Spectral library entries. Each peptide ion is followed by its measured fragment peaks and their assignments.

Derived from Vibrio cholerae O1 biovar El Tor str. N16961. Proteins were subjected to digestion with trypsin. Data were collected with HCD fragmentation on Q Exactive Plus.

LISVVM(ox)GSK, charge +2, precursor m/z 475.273
102.055 [10];
110.071 [5];
120.080 [31];
124.039 [4];
129.102 [22] <y1-H2O>;
130.086 [9] <y1-NH3>;
136.075 [20];
141.065 [11];
143.117 [13];
147.112 [13] <y1>;
157.133 [3];
159.076 [19];
159.091 [7];
159.111 [5] <internal SV-CO>;
171.112 [6];
173.092 [3];
175.118 [10];
183.112 [3] <internal IS-H2O>;
187.071 [11];
187.107 [7] <internal SV>;
187.143 [3];
199.180 [100] <a2>;
201.122 [6] <internal IS>;
207.112 [4];
215.100 [3];
227.174 [21] <b2>;
229.154 [3];
233.164 [23];
235.106 [4];
247.109 [3] <internal VM(ox)>;
249.096 [3];
261.157 [14];
265.116 [4];
274.117 [5];
278.112 [4];
286.174 [4] <internal SVV>;
291.164 [8] <y3>;
314.206 [4] <b3>;
332.199 [4];
374.201 [9] <y4-CH4SO>;
374.240 [3];
391.199 [3];
438.199 [12] <y4>;
448.212 [3];
473.270 [11] <y5-CH4SO>;
487.322 [4];
518.266 [14];
537.267 [19] <y5>;
563.237 [3];
572.341 [5] <y6-CH4SO>;
580.343 [5];
617.334 [10];
636.335 [9] <y6>;
641.363 [4] <b6-H2O>;
659.369 [77] <y7-CH4SO>;
676.322 [6];
688.371 [41];
705.349 [6];
723.367 [97] <y7>;
764.428 [16];
772.451 [6] <y8-CH4SO>;
810.428 [5];
836.445 [10] <y8>;
966.520 [4]
Confidence: high, 99%

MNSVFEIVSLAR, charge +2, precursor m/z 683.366
104.053 [12] <Imm-M>;
120.081 [43] <Imm-F>;
129.102 [18];
136.076 [10];
147.113 [10];
169.134 [16];
173.128 [7];
175.119 [10] <y1>;
183.149 [8];
185.128 [7];
185.165 [8];
187.108 [15];
197.129 [10];
199.181 [44];
201.123 [21];
211.143 [7];
215.102 [14];
227.175 [24];
234.145 [17];
242.150 [9];
246.090 [9] <b2>;
270.181 [6];
282.145 [8];
305.181 [9];
315.110 [10] <b3-H2O>;
333.123 [8] <b3>;
341.218 [10];
362.204 [32];
387.168 [6];
433.240 [45];
446.270 [8] <y4>;
447.191 [6];
532.308 [36];
545.342 [14] <y5>;
576.232 [25];
639.325 [9];
642.388 [6];
645.393 [14];
655.351 [21];
658.421 [16] <y6>;
665.334 [8];
702.414 [100];
723.301 [29];
731.288 [6];
773.450 [65];
787.472 [21] <y7>;
788.459 [7];
802.398 [9];
822.371 [16];
886.526 [9];
919.382 [9];
934.535 [50] <y8>;
937.395 [73];
949.466 [15];
1001.559 [21];
1033.609 [14] <y9>;
1050.475 [8];
1100.613 [9];
1120.643 [11] <y10>;
1163.574 [18];
1164.557 [7];
1168.498 [6];
1178.535 [7];
1235.645 [6]
Confidence: high, 99%

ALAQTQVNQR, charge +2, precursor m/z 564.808
101.071 [10] <Imm-Q>;
102.055 [6];
108.055 [28];
110.071 [100];
129.102 [14];
136.075 [13];
141.065 [16];
143.117 [13];
147.112 [14];
157.132 [27] <a2>;
158.091 [11] <y1-NH3>;
169.060 [15];
171.112 [6];
175.118 [34] <y1>;
185.128 [24] <b2>;
186.087 [21];
200.102 [10];
207.112 [10];
223.107 [6];
243.133 [5];
256.164 [5] <b3>;
261.125 [5];
262.149 [35];
267.070 [20];
276.154 [6];
284.085 [12];
289.121 [12];
301.113 [28];
306.159 [6];
339.127 [17];
342.091 [9];
389.195 [6];
396.111 [6];
415.693 [12];
417.218 [15] <y3>;
447.226 [24];
467.154 [15];
500.269 [84];
516.286 [15] <y4>;
518.234 [5];
546.251 [5];
562.257 [26];
568.210 [9];
582.234 [10];
632.278 [34];
644.340 [16] <y5>;
661.318 [13];
696.275 [33];
732.361 [13];
733.333 [17];
745.391 [40] <y6>;
763.317 [10];
818.270 [10];
827.311 [13];
830.371 [6];
861.405 [9];
862.386 [5];
873.452 [19] <y7>;
878.343 [26];
927.453 [5] <y8-NH3>;
942.332 [16];
944.489 [20] <y8>;
972.347 [6];
1003.384 [5]
Confidence: high, 99%